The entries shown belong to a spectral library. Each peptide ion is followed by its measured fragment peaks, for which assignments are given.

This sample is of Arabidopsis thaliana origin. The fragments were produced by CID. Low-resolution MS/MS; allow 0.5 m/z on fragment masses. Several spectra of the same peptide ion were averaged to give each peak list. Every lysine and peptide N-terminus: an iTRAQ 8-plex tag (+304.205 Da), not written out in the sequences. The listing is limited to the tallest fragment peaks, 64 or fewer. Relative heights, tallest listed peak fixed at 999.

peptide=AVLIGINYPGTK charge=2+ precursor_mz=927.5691
picco 1709.0: 91
picco 1706.0: 61
picco 1637.0: 151
picco 1634.0: 117
picco 1550.9: 543
picco 1550.0: 524
picco 1548.9: 94
picco 1547.9: 129
picco 1546.9: 90
picco 1545.8: 336
picco 1480.0: 122 (y11 M+1)
picco 1478.8: 208 (y11)
picco 1381.9: 56
picco 1380.8: 247 (y10 M+1)
picco 1379.8: 400 (y10)
picco 1333.8: 60
picco 1284.7: 57 (b10-H2O)
picco 1267.8: 214 (y9 M+1)
picco 1266.7: 426 (y9)
picco 1248.7: 42 (y9-H2O)
picco 1231.7: 142
picco 1230.7: 234
picco 1154.7: 470 (y8 M+1)
picco 1153.7: 999 (y8)
picco 1149.7: 416 (b8 M+1)
picco 1148.6: 793 (b8)
picco 1135.7: 55 (y8-H2O)
picco 1121.8: 27
picco 1102.7: 57
picco 1101.6: 269
picco 1096.7: 220 (y7)
picco 985.6: 371 (b7)
picco 984.6: 219 (y6 M+1)
picco 983.6: 455 (y6)
picco 965.7: 47 (y6-H2O)
picco 919.4: 164
picco 873.7: 233
picco 870.6: 176 (y5 M+1)
picco 869.6: 342 (y5)
picco 758.6: 362 (b5)
picco 754.4: 175
picco 688.5: 56 (y4-H2O)
picco 680.6: 45
picco 622.4: 158
picco 589.5: 175 (b3 M+1)
picco 588.5: 622 (b3)
picco 548.5: 76
picco 470.4: 37
Assignment confidence: very high

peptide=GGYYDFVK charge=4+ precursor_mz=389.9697
picco 1007.6: 23 (b6)
picco 861.6: 53 (b5 M+1)
picco 860.5: 300 (b5)
picco 859.3: 19
picco 745.3: 32
picco 734.4: 18
picco 627.1: 20
picco 621.3: 21
picco 599.6: 46
picco 598.6: 19
picco 583.3: 26 (b3 M+1)
picco 582.4: 214 (b3)
picco 581.5: 27
picco 566.4: 54
picco 565.3: 58
picco 564.5: 52 (b3-H2O)
picco 556.2: 29
picco 553.8: 24 (b7^2)
picco 550.3: 138 (y2)
picco 504.3: 545 (b6^2)
picco 494.2: 21
picco 490.4: 98
picco 489.2: 42
picco 488.2: 157 (y5^2)
picco 468.0: 28
picco 452.4: 175 (y1 M+1)
picco 451.4: 999 (y1)
picco 450.4: 61
picco 446.9: 20
picco 431.4: 45
picco 430.8: 191 (b5^2)
picco 419.3: 87 (b2)
picco 411.2: 32
picco 406.9: 141 (y4^2)
picco 399.5: 27
picco 397.9: 27
picco 382.6: 20
picco 380.8: 53
picco 373.2: 149 (b4^2)
picco 369.5: 677
picco 367.7: 56
picco 363.9: 44
picco 363.3: 122
picco 362.1: 43
picco 359.4: 66
picco 356.9: 46
picco 354.2: 78
picco 349.3: 83 (y3^2)
picco 336.7: 56
picco 327.1: 18
picco 325.9: 204
picco 317.2: 18
picco 305.2: 46
picco 300.2: 114
picco 291.8: 48
picco 283.0: 43
picco 279.0: 28
picco 277.5: 33
picco 276.4: 31
picco 275.6: 434 (y2^2)
picco 271.5: 46
picco 263.2: 40
picco 226.2: 59 (y1^2)
picco 136.0: 47 (imm. Y)
Assignment confidence: very high